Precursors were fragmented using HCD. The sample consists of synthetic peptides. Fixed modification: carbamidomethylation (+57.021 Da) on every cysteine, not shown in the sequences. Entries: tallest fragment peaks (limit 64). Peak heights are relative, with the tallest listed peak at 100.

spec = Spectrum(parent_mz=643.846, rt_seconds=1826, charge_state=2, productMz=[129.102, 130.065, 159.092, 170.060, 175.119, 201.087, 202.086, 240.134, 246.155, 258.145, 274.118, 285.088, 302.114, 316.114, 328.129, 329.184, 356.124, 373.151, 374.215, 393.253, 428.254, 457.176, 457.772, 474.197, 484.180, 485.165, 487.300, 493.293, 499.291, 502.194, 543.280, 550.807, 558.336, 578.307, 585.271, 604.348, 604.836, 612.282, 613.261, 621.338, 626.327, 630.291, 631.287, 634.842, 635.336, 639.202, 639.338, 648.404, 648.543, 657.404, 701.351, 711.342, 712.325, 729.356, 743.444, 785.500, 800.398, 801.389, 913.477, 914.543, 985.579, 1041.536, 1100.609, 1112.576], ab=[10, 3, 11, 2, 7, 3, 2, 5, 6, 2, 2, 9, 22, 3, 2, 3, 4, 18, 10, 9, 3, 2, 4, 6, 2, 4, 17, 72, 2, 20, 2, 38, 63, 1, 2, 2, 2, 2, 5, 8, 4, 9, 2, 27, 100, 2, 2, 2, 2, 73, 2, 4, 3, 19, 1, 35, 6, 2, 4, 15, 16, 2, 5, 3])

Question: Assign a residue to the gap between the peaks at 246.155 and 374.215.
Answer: Gap 128.060: glutamine (Q), residue mass 128.059.

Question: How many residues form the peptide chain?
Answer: The peptide is 11 residues long.

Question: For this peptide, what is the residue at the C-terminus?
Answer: Arginine [R].

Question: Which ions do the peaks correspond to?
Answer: 635.336 -> prec-17^2 | 657.404 -> y6 | 493.293 -> y9^2 | 558.336 -> y5 | 550.807 -> y10^2 | 785.500 -> y7 | 634.842 -> prec-18^2 | 302.114 -> b2 | 502.194 -> b4 | 729.356 -> b6 | 373.151 -> b3 | 487.300 -> y4 | 985.579 -> y9 | 914.543 -> y8 | 159.092 -> immonium W | 374.215 -> y3 | 630.291 -> b5 | 393.253 -> y7^2 | 175.119 -> y1 | 474.197 -> a4 | 800.398 -> b7 | 246.155 -> y2 | 1100.609 -> y10 | 613.261 -> b5-17 | 240.134 -> int(EK-18) | 457.772 -> y8^2 | 711.342 -> b6-18 | 913.477 -> b8 | 712.325 -> b6-17 | 428.254 -> int(AEKV) | 329.184 -> int(AEK) | 201.087 -> int(AE) | 1112.576 -> b10 | 316.114 -> int(DAE) | 258.145 -> int(EK) | 274.118 -> a2 | 1041.536 -> b9 | 484.180 -> b4-18 | 612.282 -> b5-18

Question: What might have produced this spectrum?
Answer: WDAEKVALQAR
Certainty: 99%
Other candidates: none

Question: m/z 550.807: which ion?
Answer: The ion at m/z 550.807 is y10^2, corresponding to the last 10 residues (DAEKVALQAR), charge 2+.

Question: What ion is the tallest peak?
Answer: At m/z 635.336: prec-17^2, corresponding to the whole peptide after loss of ammonia.